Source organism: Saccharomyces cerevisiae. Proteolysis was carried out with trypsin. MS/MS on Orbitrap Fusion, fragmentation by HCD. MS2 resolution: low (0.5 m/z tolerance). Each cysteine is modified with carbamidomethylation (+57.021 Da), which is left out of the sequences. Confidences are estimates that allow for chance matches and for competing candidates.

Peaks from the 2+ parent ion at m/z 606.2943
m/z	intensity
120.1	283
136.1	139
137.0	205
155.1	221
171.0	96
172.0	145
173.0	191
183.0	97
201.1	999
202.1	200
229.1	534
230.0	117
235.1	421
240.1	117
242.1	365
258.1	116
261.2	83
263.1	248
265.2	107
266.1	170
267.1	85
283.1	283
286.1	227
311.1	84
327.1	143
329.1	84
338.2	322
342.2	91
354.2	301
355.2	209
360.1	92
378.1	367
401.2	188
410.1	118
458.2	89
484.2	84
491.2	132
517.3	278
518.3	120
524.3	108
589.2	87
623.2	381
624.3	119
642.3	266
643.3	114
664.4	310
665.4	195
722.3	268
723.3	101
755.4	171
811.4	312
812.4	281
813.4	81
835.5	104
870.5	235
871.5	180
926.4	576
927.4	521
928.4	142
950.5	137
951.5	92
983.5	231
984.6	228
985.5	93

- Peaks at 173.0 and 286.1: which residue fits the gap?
  Taking the difference yields 113.1, in agreement with leucine or isoleucine (L/I), residue mass 113.1.

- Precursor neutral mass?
  Subtract 1.00728 from the m/z and multiply the result by 2: 1210.574 Da.

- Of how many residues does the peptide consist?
  The peptide has 10 residues.

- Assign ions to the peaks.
  155.1  y_1+ +K[+8.0142]
283.1  y_2+ +Q
354.2  y_3+ +A
517.3  y_4+ +Y
664.4  y_5+ +F
811.4  y_6+ +F
926.4  y_7+ +D
173.0  b_2+ +DG
286.1  b_3+ +L
401.2  b_4+ +D
137.0  y_1-H2O+
265.2  y_2-H2O+
266.1  y_2-NH3+
258.1  a_3+
120.1  immonium F
136.1  immonium Y
518.3  y_4+ isotope

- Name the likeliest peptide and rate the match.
  DGLDFFYAQK[+8.0142] [very high]

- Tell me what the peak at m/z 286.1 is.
  The peak at m/z 286.1 is b_3+: the first 3 residues (DGL), charge 1+.

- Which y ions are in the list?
  y1, y2, y3, y4, y5, y6 and y7.

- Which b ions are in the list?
  b2, b3 and b4.

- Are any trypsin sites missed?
  The peptide contains none.